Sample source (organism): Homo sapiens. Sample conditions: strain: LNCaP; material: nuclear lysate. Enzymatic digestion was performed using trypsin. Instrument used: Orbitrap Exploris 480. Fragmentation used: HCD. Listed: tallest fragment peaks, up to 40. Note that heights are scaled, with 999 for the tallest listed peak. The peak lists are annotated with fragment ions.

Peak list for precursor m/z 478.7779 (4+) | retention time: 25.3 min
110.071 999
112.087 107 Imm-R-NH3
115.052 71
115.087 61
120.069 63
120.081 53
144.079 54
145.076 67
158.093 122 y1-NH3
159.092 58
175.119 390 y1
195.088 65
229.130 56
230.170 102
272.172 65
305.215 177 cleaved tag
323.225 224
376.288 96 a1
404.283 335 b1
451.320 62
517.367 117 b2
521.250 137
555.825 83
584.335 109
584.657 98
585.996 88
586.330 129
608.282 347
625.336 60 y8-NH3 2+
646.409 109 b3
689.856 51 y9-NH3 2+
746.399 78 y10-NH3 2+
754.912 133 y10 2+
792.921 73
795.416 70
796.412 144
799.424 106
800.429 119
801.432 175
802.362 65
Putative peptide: [TMTpro]-VIEMEREGK[TMTpro]GR
Reliability: very likely, 90%
Could also be: none in contention
Mods: a TMTpro tag on the N-terminus and a TMTpro tag on K9
Chemical formula: C69[13C]14H144N20[15N]4O24S
Mass error: -1.7 ppm
Explained intensity: 32%
Backbone bonds with an ion: 4 of 10
Protein's organism: Homo sapiens
Measured neutral mass: 1911.082 Da